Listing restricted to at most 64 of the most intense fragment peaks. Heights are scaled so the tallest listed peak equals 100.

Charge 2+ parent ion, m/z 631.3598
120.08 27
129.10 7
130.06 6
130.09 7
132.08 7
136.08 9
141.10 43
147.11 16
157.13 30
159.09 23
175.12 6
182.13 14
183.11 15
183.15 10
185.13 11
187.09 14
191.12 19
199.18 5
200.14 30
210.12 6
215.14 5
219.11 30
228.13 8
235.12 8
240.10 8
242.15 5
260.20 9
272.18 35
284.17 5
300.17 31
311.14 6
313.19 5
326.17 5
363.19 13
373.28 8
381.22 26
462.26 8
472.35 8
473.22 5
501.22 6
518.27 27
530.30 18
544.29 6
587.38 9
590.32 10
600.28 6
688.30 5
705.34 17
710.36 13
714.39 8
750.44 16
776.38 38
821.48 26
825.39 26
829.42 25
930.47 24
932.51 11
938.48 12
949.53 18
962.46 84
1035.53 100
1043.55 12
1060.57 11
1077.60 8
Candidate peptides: {"ALQQAYDVLIK": "secure, 99%"}
Elemental formula: C58H96N14O17; Theoretical neutral mass: 1260.7078 Da; Precursor mass error: -2.2 ppm; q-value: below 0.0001; Measured neutral mass: 1260.705 Da
Ions assigned: 129.10 y1-H2O; 130.09 y1-NH3; 136.08 imm. Y; 147.11 y1; 157.13 a2; 185.13 b2; 260.20 y2; 313.19 b3; 373.28 y3; 472.35 y4; 530.30 y9-H2O²⁺; 587.38 y5; 750.44 y6; 821.48 y7; 932.51 y8-NH3; 949.53 y8; 1060.57 y9-NH3; 1077.60 y9
Another precursor seems to contribute: LWWADQVSEK (2+, m/z 631.31): 300.17 b2; 363.19 y3; 462.26 y4; 590.32 y5; 705.34 y6; 776.38 y7; 962.46 y8

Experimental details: Sample organism: Homo sapiens. Recorded for this sample: material: retinal pigment epithelium, organelle-enriched fraction; clinical group: no AMD (Minnesota Grading System stage 1). Peptides were produced with trypsin as the protease. Instrument used: Orbitrap Fusion Lumos.